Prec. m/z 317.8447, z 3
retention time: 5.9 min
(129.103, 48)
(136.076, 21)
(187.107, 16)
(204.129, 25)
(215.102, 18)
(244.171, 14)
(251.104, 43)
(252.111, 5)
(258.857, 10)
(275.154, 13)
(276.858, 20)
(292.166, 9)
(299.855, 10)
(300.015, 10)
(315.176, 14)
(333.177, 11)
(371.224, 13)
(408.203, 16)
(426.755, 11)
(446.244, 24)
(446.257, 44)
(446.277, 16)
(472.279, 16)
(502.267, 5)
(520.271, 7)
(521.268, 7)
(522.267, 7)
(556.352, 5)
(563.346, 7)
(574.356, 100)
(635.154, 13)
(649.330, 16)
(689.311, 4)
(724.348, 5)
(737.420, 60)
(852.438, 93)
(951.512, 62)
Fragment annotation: 333.18 y(3) +EGK, 446.26 y(4) +L, 574.36 y(5) +K, 737.42 y(6) +Y, 852.44 y(7) +D, 215.10 b(2) +VD, 129.10 y(1)-H2O, 556.35 y(5)-H2O, 187.11 a(2), 951.51 precursor, 292.17 internal-YK, 136.08 imm Y
Top candidate: VDYKLEGK (confident, 99%)
Modifications: none
Share of listed intensity explained: 60%
Cleavages seen: 5 of 7
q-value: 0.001
Neutral mass: 950.512 Da

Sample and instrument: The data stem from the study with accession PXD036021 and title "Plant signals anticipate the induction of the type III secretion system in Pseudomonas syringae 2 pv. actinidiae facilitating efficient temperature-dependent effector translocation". The sample was taken from Pseudomonas syringae. Conditions of this sample: material: culture supernatant (secretome); medium: hrp-inducing minimal medium (HIM). Digest: trypsin. Run on TripleTOF 5600.